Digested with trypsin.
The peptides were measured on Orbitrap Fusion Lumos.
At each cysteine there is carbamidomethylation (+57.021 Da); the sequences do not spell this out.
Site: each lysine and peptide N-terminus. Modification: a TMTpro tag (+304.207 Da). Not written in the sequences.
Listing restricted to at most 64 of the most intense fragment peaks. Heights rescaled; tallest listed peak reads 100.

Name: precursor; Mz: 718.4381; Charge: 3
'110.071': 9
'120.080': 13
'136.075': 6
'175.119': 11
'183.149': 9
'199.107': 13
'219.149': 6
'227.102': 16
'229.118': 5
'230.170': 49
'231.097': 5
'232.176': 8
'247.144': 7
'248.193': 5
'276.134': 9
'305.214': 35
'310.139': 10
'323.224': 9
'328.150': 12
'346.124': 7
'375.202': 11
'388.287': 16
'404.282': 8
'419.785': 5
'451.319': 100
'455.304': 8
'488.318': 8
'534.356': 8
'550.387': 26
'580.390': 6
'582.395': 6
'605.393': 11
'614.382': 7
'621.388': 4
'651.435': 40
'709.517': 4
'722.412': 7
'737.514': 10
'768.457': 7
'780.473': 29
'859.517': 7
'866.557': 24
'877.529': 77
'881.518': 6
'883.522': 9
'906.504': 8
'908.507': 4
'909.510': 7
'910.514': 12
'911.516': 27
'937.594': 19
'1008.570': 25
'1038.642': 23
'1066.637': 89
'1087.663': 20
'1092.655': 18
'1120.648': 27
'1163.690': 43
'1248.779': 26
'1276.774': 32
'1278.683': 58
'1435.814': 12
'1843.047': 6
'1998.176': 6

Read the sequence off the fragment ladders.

Precursor: m/z 718.4381; charge: 3+; neutral mass: 2152.292 Da.

y ladder as read from the C-terminus, with water plus a proton (19.018) as the base:
y1 451.319: +432.301 = K(+304.21)
y2 550.387: +99.068 = V
y3 651.435: +101.048 = T
y4 780.473: +129.038 = E
y5 877.529: +97.056 = P
y7 1087.663: +210.134 = possibly L/I + P (order not shown)
Interval from the last y ion to the full peptide (MH+): 1065.64 = a gap (residues unknown)

Reading from the N-terminal end, the b series starts at a proton (1.007):
b1 737.514: +736.507 = K(+304.21) with the terminal +304.21
b2 866.557: +129.043 = E
b3 937.594: +71.037 = A
b4 1066.637: +129.043 = E
b5 1163.690: +97.053 = P
b6 1276.774: +113.084 = L/I

We match the spectrum to KEAEPLPETVK, calculated mass 2152.293 Da. The ladders do not distinguish L from I.

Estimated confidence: 0.99
Peak annotations: [(451.32, "y1"), (550.39, "y2"), (651.44, "y3"), (780.47, "y4"), (877.53, "y5"), (1087.66, "y7"), (737.51, "b1"), (866.56, "b2"), (937.59, "b3"), (1066.64, "b4"), (1163.69, "b5"), (1276.77, "b6"), (859.52, "y5-H2O"), (709.52, "a1"), (1038.64, "a4"), (1248.78, "a6"), (199.11, "int(EP-CO)"), (227.10, "int(EP)"), (231.10, "int(ET)"), (310.14, "int(PET-H2O)"), (328.15, "int(PET)"), (305.21, "cleaved tag")]